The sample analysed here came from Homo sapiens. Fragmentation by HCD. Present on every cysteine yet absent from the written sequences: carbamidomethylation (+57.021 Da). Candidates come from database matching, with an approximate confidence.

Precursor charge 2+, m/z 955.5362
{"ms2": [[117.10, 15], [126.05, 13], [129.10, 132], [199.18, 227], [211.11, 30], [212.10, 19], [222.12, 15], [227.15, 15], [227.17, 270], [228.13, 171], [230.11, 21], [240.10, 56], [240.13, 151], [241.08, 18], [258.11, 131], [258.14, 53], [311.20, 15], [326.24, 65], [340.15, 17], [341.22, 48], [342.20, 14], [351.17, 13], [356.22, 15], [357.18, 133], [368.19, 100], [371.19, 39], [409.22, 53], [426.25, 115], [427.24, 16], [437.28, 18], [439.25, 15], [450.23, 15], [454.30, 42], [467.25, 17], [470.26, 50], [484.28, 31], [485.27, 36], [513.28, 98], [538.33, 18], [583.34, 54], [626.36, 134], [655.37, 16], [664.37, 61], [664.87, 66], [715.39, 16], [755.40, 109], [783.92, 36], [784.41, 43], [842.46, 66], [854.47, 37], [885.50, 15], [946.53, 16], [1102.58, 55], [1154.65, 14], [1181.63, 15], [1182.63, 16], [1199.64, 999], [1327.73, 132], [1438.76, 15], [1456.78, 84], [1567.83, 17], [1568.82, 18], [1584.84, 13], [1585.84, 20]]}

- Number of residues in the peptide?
  17 residues in total.

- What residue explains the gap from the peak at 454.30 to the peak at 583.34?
  Between the peaks lies a gap of 129.04, matching glutamate (E), for which the residue mass is 129.04.

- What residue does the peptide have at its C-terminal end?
  The residue is arginine (R).

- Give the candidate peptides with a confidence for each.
  #1 LIVQEKPFTVEISPGPR (99%)

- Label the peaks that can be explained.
  199.18 → a2
227.17 → b2
228.13 → VQ internal
230.11 → QE-CO internal
240.10 → QE-H2O internal
240.13 → EK-H2O internal
258.11 → QE internal
258.14 → EK internal
326.24 → b3
341.22 → IVQ internal
342.20 → VEI internal
357.18 → VQE internal
409.22 → y4-NH3
426.25 → y4
437.28 → b4-NH3
454.30 → b4
470.26 → IVQE internal
485.27 → VQEK internal
513.28 → y5
583.34 → b5
626.36 → y6
655.37 → y12-H2O++
664.37 → y12++
664.87 → y12++ 13C
755.40 → y7
783.92 → y14-H2O++
784.41 → y14-NH3++
842.46 → y15++
854.47 → y8
946.53 → p-H2O++
1102.58 → y10
1181.63 → y11-H2O
1182.63 → y11-H2O 13C
1199.64 → y11
1327.73 → y12
1438.76 → y13-H2O
1456.78 → y13
1584.84 → y14
1585.84 → y14 13C

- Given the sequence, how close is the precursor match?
  Using the theoretical m/z of 955.5409, one obtains an error of -4.9 ppm.